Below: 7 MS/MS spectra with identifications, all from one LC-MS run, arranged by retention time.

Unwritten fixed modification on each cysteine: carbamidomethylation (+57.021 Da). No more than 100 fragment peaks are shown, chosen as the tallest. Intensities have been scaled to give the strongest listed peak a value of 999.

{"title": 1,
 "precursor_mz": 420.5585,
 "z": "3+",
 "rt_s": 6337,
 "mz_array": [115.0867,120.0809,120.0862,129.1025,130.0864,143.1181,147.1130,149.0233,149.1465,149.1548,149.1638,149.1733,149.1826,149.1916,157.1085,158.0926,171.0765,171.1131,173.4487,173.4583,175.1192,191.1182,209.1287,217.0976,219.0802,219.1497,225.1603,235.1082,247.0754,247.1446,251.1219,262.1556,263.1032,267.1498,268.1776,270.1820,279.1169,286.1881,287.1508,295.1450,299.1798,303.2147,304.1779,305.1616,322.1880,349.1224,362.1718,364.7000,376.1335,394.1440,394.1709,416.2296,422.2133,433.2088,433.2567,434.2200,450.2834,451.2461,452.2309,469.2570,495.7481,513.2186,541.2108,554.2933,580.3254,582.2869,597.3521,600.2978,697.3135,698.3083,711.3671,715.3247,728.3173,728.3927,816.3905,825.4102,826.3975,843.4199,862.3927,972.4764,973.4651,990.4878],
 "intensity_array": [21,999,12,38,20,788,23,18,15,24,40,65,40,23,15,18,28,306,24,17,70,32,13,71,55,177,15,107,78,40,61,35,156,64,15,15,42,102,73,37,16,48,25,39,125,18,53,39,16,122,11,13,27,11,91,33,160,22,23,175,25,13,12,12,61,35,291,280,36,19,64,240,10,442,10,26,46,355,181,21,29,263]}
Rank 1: VAVFDMFFRK
Est. probability: 0.99
Monoisotopic mass: 1258.6533 Da; Matched intensity: 74%; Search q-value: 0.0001
Fragment assignments:
120.08 → imm(F)
129.10 → y1-H2O+
130.09 → y1-NH3+
143.12 → a2+
147.11 → y1+
171.11 → b2+
219.08 → int. DM-CO
219.15 → int. VF-CO
235.11 → int. FD-CO
247.08 → int. DM
247.14 → int. VF
251.12 → int. MF-CO
263.10 → int. FD
267.15 → int. FF-CO
270.18 → b3+
279.12 → int. MF
286.19 → y2-NH3+
295.15 → int. FF
299.18 → y4++
303.21 → y2+
304.18 → int. FR
362.17 → int. VFD
364.70 → y5++
394.14 → int. FDM
422.21 → y6++
433.21 → int. AVFD
433.26 → y3-NH3+
450.28 → y3+
451.25 → int. FFR
495.75 → y7++
541.21 → int. FDMF
580.33 → y4-NH3+
582.29 → int. MFFR
597.35 → y4+
711.37 → y5-NH3+
728.39 → y5+
825.41 → y6-H2O+
826.40 → y6-NH3+
843.42 → y6+
972.48 → y7-H2O+
973.47 → y7-NH3+
990.49 → y7+

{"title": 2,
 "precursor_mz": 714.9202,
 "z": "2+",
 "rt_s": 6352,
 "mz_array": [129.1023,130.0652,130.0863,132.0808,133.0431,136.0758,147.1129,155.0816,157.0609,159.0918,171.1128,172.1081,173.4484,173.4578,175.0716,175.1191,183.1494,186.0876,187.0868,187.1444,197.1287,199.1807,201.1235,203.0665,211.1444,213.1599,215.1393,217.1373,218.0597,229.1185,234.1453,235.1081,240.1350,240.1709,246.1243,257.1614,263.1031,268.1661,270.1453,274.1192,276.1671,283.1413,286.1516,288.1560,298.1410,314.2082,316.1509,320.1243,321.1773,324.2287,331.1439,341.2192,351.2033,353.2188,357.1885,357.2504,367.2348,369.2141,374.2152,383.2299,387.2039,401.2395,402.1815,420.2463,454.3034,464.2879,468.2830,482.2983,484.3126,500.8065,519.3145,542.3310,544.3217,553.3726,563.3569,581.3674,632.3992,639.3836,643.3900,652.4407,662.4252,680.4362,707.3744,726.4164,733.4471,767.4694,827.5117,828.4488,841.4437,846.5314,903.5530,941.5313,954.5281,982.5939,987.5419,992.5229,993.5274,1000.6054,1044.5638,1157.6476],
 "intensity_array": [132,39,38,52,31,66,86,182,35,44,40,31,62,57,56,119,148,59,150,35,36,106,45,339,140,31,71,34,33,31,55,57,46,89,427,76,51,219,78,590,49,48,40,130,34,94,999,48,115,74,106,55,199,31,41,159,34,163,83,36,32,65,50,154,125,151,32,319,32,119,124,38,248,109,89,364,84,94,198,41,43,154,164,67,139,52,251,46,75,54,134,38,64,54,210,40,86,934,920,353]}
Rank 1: SDLIPGITLVVSSK
Est. probability: 0.99
Monoisotopic mass: 1427.8235 Da; Matched intensity: 39%; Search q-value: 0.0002
Fragment assignments:
129.10 → y1-H2O+
130.09 → y1-NH3+
147.11 → y1+
175.07 → a2+
203.07 → b2+
234.15 → y2+
268.17 → int. IPG
288.16 → a3+
298.14 → b3-H2O+
314.21 → int. TLV
316.15 → b3+
321.18 → y3+
324.23 → int. LIP
369.21 → int. PGIT
420.25 → y4+
482.30 → int. PGITL
500.81 → y10++
519.31 → y5+
581.37 → int. PGITLV
632.40 → y6+
733.45 → y7+
846.53 → y8+
903.55 → y9+
982.59 → y10-H2O+
1000.61 → y10+

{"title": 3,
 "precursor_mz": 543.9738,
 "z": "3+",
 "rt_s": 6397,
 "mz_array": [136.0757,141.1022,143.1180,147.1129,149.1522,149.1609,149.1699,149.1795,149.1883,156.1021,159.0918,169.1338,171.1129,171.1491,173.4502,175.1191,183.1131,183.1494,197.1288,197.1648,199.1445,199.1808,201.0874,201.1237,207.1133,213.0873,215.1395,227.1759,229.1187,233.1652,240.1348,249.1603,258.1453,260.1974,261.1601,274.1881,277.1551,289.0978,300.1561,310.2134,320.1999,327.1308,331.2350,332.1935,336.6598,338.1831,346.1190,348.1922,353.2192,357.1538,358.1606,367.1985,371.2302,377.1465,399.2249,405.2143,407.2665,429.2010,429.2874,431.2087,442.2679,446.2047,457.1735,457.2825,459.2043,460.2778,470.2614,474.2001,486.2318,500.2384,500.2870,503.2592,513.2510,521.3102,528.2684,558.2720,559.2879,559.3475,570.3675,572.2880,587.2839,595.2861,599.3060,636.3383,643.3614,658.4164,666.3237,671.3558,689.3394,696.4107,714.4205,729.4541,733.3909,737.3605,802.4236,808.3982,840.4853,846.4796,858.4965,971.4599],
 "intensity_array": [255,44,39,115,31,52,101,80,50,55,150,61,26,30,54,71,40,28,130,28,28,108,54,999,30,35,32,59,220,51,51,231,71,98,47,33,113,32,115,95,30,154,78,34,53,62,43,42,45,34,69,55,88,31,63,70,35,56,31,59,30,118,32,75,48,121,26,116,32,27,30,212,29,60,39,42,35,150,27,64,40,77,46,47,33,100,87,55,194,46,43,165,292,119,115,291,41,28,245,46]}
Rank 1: ILVCGAGILPDNFIK
Est. probability: 0.90
Monoisotopic mass: 1628.8960 Da; Matched intensity: 12%; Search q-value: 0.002
Fragment assignments:
147.11 → y1+
199.18 → a2+
227.18 → b2+
260.20 → y2+
261.16 → y4++
367.20 → y6++
407.27 → y3+
521.31 → y4+
636.34 → y5+
643.36 → a7+
671.36 → b7+
733.39 → y6+
846.48 → y7+

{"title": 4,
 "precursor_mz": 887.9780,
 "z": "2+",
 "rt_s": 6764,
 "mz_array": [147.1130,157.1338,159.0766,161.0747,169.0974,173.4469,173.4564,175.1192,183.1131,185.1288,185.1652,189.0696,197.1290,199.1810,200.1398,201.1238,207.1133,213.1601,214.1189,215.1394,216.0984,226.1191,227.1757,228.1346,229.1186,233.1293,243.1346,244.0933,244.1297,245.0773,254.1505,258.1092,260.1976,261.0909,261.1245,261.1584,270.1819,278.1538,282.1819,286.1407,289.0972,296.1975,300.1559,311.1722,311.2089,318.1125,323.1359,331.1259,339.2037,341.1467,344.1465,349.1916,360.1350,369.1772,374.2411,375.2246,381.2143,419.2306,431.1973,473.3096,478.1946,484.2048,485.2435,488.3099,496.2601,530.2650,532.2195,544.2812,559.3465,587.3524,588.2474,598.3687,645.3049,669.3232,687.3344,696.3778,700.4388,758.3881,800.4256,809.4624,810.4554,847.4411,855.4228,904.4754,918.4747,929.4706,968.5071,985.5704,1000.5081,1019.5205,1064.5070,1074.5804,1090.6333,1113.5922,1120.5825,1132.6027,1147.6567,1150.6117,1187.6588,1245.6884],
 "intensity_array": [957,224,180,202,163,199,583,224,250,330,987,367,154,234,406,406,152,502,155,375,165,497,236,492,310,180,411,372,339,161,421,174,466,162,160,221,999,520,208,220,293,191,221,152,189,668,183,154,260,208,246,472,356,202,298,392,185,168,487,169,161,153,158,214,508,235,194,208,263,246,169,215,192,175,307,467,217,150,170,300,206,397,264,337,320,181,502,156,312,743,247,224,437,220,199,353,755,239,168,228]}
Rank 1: VIGMELITACQAIDLK
Est. probability: 0.99
Monoisotopic mass: 1773.9369 Da; Matched intensity: 29%; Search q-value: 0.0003
Fragment assignments:
147.11 → y1+
185.17 → a2+
213.16 → b2+
260.20 → y2+
270.18 → b3+
300.16 → int. AID
318.11 → int. GME
360.14 → int. ACQ
375.22 → y3+
431.20 → int. IGME
488.31 → y4+
530.27 → b5+
559.35 → y5+
847.44 → y7+
918.47 → y8+
1019.52 → y9+
1132.60 → y10+
1245.69 → y11+

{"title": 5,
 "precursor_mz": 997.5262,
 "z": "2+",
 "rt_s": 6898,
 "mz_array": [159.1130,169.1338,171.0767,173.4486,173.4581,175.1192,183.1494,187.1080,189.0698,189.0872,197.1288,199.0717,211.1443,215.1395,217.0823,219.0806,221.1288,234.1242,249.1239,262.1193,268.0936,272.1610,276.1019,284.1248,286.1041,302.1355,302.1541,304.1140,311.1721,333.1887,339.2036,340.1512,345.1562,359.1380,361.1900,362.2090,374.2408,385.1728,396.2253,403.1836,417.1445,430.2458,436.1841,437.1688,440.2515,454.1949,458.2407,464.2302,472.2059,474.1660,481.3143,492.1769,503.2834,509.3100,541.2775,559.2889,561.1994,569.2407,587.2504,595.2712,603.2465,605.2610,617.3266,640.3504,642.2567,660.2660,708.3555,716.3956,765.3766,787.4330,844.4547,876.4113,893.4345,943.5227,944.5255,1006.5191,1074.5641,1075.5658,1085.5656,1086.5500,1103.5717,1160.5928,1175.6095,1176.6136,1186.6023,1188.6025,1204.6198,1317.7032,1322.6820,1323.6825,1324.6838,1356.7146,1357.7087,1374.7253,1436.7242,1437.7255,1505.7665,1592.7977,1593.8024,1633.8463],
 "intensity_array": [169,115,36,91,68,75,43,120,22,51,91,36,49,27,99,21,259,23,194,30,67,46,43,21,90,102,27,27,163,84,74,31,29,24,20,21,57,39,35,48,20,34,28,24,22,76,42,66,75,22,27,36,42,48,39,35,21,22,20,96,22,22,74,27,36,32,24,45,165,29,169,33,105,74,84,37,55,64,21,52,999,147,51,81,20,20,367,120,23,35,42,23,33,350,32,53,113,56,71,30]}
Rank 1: TFLPVNFTMVGAVNEGGIK
Est. probability: 0.99
Monoisotopic mass: 1993.0343 Da; Matched intensity: 19%; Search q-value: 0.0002
Fragment assignments:
221.13 → a2+
249.12 → b2+
362.21 → b3+
374.24 → y4+
503.28 → y5+
617.33 → y6+
716.40 → y7+
787.43 → y8+
844.45 → y9+
943.52 → y10+
944.53 → y10+ 13C
1074.56 → y11+
1075.57 → y11+ 13C
1175.61 → y12+
1322.68 → y13+
1323.68 → y13+ 13C
1324.68 → y13+ 13C2
1436.72 → y14+
1437.73 → y14+ 13C

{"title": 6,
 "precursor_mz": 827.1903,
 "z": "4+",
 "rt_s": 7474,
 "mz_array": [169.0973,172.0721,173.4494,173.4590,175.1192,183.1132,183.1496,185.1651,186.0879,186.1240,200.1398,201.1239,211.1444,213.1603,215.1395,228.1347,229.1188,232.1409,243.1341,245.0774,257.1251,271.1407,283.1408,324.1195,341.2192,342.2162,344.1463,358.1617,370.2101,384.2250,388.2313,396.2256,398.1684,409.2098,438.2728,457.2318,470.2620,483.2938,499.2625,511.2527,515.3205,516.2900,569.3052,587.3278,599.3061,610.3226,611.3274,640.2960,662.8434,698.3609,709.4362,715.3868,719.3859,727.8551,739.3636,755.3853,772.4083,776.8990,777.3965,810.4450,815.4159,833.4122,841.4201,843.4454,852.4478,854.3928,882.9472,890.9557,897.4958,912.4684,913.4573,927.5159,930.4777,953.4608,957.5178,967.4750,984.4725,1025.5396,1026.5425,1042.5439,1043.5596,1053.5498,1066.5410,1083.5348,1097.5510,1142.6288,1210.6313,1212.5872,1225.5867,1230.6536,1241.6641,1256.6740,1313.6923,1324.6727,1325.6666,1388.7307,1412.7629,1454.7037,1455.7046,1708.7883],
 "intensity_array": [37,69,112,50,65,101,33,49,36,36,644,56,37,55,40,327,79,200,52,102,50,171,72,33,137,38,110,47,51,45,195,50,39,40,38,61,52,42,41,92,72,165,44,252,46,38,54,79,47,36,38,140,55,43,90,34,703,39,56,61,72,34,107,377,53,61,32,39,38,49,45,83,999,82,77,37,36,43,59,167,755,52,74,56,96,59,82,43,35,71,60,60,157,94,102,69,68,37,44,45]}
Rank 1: NILEETKVDPANIDEVIVGNVLSAGQAQGVGR
Est. probability: 0.99
Monoisotopic mass: 3304.7263 Da; Matched intensity: 81%; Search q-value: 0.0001
Fragment assignments:
169.10 → int. PA
172.07 → int. GN
175.12 → y1+
183.11 → int. LS-H2O
185.17 → int. VI-CO
186.09 → int. AN
200.14 → a2+
201.12 → int. LS
213.16 → int. VI
215.14 → int. LE-CO
228.13 → b2+
229.12 → int. ID
232.14 → y2+
243.13 → int. LE
245.08 → int. DE
257.13 → int. AGQ
271.14 → int. VGN
283.14 → int. PAN
341.22 → b3+
344.15 → int. DEV
358.16 → int. IDE
370.21 → int. VGNV
384.23 → int. IVGN
388.23 → y4+
396.23 → int. PANI
398.17 → int. DPAN
457.23 → y10-NH3++
470.26 → b4+
499.26 → y5-NH3+
511.25 → int. PANID
516.29 → y5+
587.33 → y6+
599.31 → b5+
640.30 → int. PANIDE
662.84 → b12++
698.36 → y7-NH3+
715.39 → y7+
719.39 → b13++
755.39 → y8-NH3+
772.41 → y8+
776.90 → b14++
777.40 → b14++ 13C
810.45 → b7-H2O+
841.42 → b15++
843.45 → y9+
890.96 → b16++
912.47 → y10-H2O+
913.46 → y10-NH3+
927.52 → b8+
930.48 → y10+
1025.54 → b19++
1026.54 → y11-NH3+
1042.54 → b9+
1043.56 → y11+
1142.63 → y12+
1210.63 → b11+
1230.65 → y25-H2O++
1256.67 → y13+
1313.69 → y14+
1324.67 → b12+
1325.67 → b12+ 13C
1412.76 → y15+

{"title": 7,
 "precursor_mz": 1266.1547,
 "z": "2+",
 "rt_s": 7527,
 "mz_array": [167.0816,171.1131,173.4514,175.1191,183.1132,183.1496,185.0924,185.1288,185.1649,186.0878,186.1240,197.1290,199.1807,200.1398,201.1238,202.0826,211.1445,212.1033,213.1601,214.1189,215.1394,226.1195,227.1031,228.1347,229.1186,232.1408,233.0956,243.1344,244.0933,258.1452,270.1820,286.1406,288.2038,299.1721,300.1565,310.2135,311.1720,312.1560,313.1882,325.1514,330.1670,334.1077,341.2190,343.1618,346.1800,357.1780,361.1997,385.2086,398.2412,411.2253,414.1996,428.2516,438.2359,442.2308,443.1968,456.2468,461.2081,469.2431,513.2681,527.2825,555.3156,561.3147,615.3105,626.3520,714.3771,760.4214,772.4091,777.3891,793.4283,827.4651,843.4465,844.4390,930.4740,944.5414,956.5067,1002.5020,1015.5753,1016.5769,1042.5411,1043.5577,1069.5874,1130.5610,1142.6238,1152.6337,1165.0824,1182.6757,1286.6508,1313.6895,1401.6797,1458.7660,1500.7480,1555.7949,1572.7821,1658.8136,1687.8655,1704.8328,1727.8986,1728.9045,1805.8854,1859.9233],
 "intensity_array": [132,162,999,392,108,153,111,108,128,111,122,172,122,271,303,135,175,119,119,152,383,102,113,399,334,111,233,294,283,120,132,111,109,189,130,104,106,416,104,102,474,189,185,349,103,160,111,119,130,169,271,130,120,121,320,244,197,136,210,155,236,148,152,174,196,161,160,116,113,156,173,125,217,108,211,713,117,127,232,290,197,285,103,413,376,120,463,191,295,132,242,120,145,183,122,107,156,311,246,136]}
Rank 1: DITMIVGNGYTVDHAAITLEELR
Est. probability: 0.90
Monoisotopic mass: 2530.2737 Da; Matched intensity: 18%; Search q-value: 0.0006
Fragment assignments:
175.12 → y1+
201.12 → a2+
229.12 → b2+
288.20 → y2+
312.16 → b3-H2O+
330.17 → b3+
443.20 → b4-H2O+
461.21 → b4+
760.42 → y6+
944.54 → y8+
1015.58 → y9+
1016.58 → y9+ 13C
1152.63 → y10+
1687.87 → y15+

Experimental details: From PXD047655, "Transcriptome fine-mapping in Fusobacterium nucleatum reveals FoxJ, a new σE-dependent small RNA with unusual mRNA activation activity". Origin (species): Fusobacterium nucleatum subsp. nucleatum ATCC 23726. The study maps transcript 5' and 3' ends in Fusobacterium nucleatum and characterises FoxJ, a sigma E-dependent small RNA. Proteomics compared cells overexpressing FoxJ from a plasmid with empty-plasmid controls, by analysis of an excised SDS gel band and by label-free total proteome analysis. Recorded for this sample: strain: ATCC 23726; material: cells; genome: NZ_CP028109.1. Protease: trypsin. These are HCD spectra acquired on Orbitrap Fusion.